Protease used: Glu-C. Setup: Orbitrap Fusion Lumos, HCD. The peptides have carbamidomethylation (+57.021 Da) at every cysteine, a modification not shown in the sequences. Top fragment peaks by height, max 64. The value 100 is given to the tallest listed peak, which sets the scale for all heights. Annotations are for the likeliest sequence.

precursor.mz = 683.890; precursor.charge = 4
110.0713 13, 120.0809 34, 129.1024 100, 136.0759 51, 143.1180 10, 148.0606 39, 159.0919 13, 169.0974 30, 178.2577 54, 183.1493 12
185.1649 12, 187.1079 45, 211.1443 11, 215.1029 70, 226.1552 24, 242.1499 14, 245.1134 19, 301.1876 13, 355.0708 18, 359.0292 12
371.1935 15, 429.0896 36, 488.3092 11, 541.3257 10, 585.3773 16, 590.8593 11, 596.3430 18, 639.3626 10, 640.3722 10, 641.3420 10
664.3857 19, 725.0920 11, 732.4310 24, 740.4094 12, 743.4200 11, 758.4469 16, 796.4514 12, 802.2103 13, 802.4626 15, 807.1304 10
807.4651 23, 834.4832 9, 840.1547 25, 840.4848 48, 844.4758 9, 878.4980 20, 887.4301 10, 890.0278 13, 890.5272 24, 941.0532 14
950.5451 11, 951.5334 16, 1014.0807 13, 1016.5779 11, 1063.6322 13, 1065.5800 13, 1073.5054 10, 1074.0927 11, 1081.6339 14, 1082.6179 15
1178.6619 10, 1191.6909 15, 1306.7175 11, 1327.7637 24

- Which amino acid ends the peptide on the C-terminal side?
  Glutamate (E).

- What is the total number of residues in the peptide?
  Length: 24 residues.

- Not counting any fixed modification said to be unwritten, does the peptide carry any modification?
  None to report.

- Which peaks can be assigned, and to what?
  148.06 y1 +E
488.31 y4 +KLV
732.43 y6 +PF
1327.76 y11
664.39 y11²⁺
890.03 y15²⁺
1014.08 y17²⁺ +FT
1082.62 y18²⁺ +H
807.13 y21³⁺ +GVV
840.15 y22³⁺ +V
878.50 y23³⁺ +D
215.10 b2 +VD
371.19 b4 +VG
639.36 b12²⁺
1074.09 y18-NH3²⁺
807.47 b15-NH3²⁺
1178.66 b21-NH3²⁺
187.11 a2
585.38 internal-PFKLV
596.34 internal-PKIEQ
110.07 Imm-H
120.08 Imm-F
840.48 y22³⁺+i
890.53 y15²⁺+i

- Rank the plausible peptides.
  VDVGVVHFTPLIQPKIEQPFKLVE (prob. 0.99)

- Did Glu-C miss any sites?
  Cleavage did not occur after E17; the total is 1.